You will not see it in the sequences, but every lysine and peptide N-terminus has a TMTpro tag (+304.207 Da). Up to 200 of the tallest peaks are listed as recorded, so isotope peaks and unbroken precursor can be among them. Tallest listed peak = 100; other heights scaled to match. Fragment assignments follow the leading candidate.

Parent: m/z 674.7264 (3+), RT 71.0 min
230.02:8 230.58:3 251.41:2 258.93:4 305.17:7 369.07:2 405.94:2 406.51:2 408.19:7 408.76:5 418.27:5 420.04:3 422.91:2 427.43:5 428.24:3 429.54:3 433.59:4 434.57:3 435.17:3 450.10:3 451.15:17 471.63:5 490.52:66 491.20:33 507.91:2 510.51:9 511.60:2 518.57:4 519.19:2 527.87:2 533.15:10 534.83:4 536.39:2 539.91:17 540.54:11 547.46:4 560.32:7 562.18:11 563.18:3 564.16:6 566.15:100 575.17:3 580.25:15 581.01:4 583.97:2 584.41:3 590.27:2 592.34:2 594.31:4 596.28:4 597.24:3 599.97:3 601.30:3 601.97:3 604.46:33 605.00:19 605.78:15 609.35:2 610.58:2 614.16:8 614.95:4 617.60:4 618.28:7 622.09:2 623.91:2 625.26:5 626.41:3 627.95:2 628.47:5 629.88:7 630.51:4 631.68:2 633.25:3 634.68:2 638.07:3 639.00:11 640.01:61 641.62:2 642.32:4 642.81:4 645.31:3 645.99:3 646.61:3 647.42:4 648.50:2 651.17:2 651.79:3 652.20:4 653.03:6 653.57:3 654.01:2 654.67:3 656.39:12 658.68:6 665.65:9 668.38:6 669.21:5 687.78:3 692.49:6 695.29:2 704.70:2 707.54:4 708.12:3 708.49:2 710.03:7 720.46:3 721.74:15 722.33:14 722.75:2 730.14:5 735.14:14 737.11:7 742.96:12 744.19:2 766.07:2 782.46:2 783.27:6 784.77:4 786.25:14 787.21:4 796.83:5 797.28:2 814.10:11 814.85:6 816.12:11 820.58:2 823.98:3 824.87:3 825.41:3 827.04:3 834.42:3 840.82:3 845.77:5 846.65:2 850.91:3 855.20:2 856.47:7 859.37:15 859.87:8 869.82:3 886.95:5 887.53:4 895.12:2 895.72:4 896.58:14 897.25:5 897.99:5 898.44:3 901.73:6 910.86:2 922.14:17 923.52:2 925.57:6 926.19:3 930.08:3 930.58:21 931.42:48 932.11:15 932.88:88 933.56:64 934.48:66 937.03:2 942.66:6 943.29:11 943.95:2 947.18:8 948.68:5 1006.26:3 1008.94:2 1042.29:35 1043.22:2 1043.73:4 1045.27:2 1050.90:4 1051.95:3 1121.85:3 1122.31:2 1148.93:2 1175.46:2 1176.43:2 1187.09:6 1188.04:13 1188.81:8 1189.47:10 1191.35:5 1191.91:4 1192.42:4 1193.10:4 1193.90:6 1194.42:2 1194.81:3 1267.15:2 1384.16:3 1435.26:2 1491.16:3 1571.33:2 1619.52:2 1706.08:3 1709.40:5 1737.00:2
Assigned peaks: 451.15 y1 +K, 580.25 y2 +E, 814.10 y4 +AY, 943.29 y5 +E, 1042.29 y6 +V, 490.52 b3^2 +KQD, 540.54 b4^2 +V, 604.46 b5^2 +E, 640.01 b6^2 +A, 721.74 b7^2 +Y, 786.25 b8^2 +E, 562.18 y2-H2O, 1043.22 y6 13C
Rank 1: KQDVEAYEK (99%)
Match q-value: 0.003
Measured neutral mass: 2021.157 Da
Residues whose order the peaks leave open: K1-D3

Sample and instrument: The analysed material came from Bacillus phage SPO1. The study asks which proteins in Bacillus phage SPO1-infected cell lysate bind the bacterial immune signal 3′3′-cGAMP, as part of discovering the anti-CBASS protein Acb4. Lysates were incubated with buffer, 3′3′-cGAMP or 3′3′-cGG, heated across a temperature gradient, and the soluble proteins were compared by TMT-multiplexed proteome integral solubility alteration (PISA) proteomics. Experimental condition: material: phage-infected cell lysate; extract: soluble protein after heat treatment (PISA); multiplexed conditions: buffer control, 3′3′-cGAMP 200 µM, 3′3′-cGG 200 µM; heat gradient 48–58 °C. Digestion protease: trypsin. MS instrument: Orbitrap Eclipse | fragmentation: CID. Fragment masses are of low resolution, good to about 0.5 m/z.